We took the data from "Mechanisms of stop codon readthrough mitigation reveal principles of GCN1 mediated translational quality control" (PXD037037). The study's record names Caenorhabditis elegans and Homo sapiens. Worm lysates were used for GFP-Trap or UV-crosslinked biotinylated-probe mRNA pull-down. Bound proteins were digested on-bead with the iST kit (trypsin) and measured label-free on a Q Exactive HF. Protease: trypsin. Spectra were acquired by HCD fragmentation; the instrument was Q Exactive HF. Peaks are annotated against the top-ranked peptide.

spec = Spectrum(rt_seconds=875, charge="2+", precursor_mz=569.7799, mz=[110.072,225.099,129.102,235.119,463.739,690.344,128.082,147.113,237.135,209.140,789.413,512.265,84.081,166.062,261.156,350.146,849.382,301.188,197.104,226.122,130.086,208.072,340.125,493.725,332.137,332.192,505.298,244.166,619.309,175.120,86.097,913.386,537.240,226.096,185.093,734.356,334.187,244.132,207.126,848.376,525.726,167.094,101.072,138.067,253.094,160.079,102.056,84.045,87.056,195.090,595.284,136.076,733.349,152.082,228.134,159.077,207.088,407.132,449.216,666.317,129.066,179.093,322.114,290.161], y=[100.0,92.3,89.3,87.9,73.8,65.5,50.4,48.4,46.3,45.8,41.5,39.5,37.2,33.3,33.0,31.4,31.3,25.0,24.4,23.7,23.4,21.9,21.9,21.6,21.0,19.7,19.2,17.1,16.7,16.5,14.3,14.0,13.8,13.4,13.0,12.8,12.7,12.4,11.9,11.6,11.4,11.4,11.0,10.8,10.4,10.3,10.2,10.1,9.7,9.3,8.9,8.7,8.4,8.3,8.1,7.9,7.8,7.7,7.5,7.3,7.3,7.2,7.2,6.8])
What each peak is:
84.045	immonium E-H2O
84.081	immonium K-NH3
87.056	immonium N
102.056	immonium E
110.072	immonium H
129.102	y1-H2O+
130.086	y1-NH3+
147.113	y1+
185.093	a2+
228.134	int VAG
244.132	y2-NH3+
261.156	y2+
332.137	b3-H2O+
332.192	y3+
334.187	int PHV
350.146	b3+
449.216	b4+
463.739	y9++
512.265	y10++
619.309	y6+
690.344	y7+
789.413	y8+
Candidate: DPHVAGTEANK
Reliability: 99%
Elemental formula: C47H75N15O18 | Monoisotopic mass: 1137.5415 Da | Share of listed intensity explained: 46% | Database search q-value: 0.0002 | Protein's organism: Caenorhabditis elegans | Observed mass: 1137.545 Da